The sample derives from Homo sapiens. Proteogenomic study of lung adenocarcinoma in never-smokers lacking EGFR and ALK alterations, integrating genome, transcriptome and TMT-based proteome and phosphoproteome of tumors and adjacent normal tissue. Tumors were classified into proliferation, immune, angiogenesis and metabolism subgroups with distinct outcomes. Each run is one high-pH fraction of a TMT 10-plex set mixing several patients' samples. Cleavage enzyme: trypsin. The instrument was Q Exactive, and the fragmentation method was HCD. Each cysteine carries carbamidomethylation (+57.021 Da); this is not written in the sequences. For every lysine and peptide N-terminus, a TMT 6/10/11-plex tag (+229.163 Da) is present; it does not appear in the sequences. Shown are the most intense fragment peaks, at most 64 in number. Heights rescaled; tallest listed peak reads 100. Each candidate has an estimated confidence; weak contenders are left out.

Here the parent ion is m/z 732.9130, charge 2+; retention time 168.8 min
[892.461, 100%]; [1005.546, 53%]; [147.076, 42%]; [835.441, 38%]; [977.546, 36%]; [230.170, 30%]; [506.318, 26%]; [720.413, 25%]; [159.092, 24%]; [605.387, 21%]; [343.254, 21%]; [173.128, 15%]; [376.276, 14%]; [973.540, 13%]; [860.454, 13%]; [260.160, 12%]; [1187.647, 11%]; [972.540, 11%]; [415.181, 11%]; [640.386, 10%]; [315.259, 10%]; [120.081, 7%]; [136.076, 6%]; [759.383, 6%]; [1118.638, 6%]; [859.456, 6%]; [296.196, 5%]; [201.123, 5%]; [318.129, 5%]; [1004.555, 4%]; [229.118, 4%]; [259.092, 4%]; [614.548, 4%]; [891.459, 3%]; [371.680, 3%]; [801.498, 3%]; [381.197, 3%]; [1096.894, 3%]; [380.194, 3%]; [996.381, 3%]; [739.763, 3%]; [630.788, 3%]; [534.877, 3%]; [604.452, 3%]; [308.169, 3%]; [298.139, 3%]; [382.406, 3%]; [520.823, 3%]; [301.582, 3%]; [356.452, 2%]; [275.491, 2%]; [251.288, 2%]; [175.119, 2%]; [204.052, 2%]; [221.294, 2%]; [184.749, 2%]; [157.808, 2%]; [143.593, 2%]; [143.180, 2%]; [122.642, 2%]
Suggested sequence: IYVDDGLISLQ
Probability: 0.99
PTMs: only the fixed ones
Molecular formula: C64[13C]4H110N13[15N]O21
Explained intensity: 68%
Bond coverage: 10 of 10
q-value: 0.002
Taxon: Homo sapiens
Neutral mass: 1463.811 Da
Specificity: one end was not made by the enzyme
Annotation: y1 (147.076), y2 (260.160), b1 (343.254), b2 (506.318), b3 (605.387), b4 (720.413), b5 (835.441), b6 (892.461), b7 (1005.546), b8 (1118.638), b9-18 (1187.647), a1 (315.259), a7 (977.546), int(IS-28) (173.128), int(IS) (201.123), immonium Y (136.076), whole tag (230.170)